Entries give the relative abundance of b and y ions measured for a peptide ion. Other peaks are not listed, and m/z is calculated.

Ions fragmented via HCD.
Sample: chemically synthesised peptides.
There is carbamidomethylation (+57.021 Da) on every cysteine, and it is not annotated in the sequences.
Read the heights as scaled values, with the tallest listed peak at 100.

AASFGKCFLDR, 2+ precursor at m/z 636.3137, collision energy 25
143.081|11 [b2], 175.119|43 [y1], 230.114|19 [b3],
290.146|6 [y2], 377.182|1 [b4], 403.230|9 [y3],
419.716|3 [y6 2+], 434.203|5 [b5], 448.226|16 [y7 2+],
521.761|52 [y8 2+], 550.298|9 [y4], 562.298|15 [b6],
565.277|100 [y9 2+], 600.795|30 [y10 2+], 710.329|41 [y5],
722.329|4 [b7], 838.424|11 [y6], 895.445|48 [y7],
982.482|2 [b9], 1042.514|19 [y8], 1097.508|14 [b10],
1129.546|15 [y9]

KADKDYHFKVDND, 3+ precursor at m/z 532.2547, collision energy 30
134.045|30 [y1], 200.139|7 [b2], 248.088|20 [y2],
315.166|17 [b3], 363.115|7 [y3], 429.709|37 [b7 2+],
437.706|30 [y7 2+], 503.243|17 [b8 2+], 519.238|83 [y8 2+],
558.288|40 [b5], 567.291|7 [b9 2+], 590.278|13 [y5],
616.825|17 [b10 2+], 640.799|17 [y10 2+], 674.338|47 [b11 2+],
698.312|27 [y11 2+], 731.360|27 [b12 2+], 733.831|100 [y12 2+],
737.346|57 [y6], 858.410|10 [b7], 874.405|13 [y7]

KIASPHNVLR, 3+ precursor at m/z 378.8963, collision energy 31
175.119|29 [y1], 242.186|2 [b2], 288.203|13 [y2],
317.687|3 [b6 2+], 319.690|82 [y5 2+], 368.217|99 [y6 2+],
374.709|3 [b7 2+], 387.271|22 [y3], 400.255|6 [b4],
411.733|18 [y7 2+], 447.251|15 [y8 2+], 497.308|5 [b5],
501.314|100 [y4], 503.793|7 [y9 2+], 638.373|43 [y5],
735.426|46 [y6], 822.458|22 [y7], 893.495|14 [y8]

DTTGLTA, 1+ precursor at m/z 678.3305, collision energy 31
191.103|64 [y2], 217.082|100 [b2], 318.130|23 [b3],
375.151|82 [b4], 488.235|56 [b5], 589.283|33 [b6]

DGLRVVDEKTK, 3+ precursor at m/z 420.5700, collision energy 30
147.113|16 [y1], 173.056|12 [b2], 188.631|4 [y3 2+],
221.624|10 [b4 2+], 248.160|32 [y2], 253.153|53 [y4 2+],
271.158|11 [b5 2+], 286.140|2 [b3], 310.666|12 [y5 2+],
320.692|4 [b6 2+], 360.200|7 [y6 2+], 376.255|20 [y3],
378.206|4 [b7 2+], 442.241|42 [b4], 487.785|38 [y8 2+],
505.298|36 [y4], 541.309|73 [b5], 544.327|57 [y9 2+],
557.299|6 [b10 2+], 572.838|67 [y10 2+], 620.325|100 [y5],
640.378|33 [b6], 719.393|14 [y6], 755.405|58 [b7],
818.462|2 [y7], 884.447|5 [b8]

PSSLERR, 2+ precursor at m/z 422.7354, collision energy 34
175.119|100 [y1], 185.092|51 [b2], 272.124|23 [b3],
287.177|13 [y4 2+], 330.693|23 [y5 2+], 385.208|2 [b4],
460.263|7 [y3], 573.347|5 [y4], 660.379|13 [y5],
670.352|22 [b6]

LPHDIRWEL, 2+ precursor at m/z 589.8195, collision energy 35
132.102|3 [y1], 211.144|5 [b2], 348.203|4 [b3],
447.224|2 [y3], 463.230|2 [b4], 484.751|100 [y7 2+],
524.272|7 [b8 2+], 533.277|47 [y8 2+], 603.325|9 [y4],
716.409|44 [y5], 831.436|66 [y6], 968.495|37 [y7],
1065.548|9 [y8]

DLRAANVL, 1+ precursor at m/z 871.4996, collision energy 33
229.118|7 [b2], 385.219|12 [b3], 456.257|3 [b4],
641.337|9 [b6], 643.389|13 [y6], 740.405|6 [b7],
756.473|100 [y7]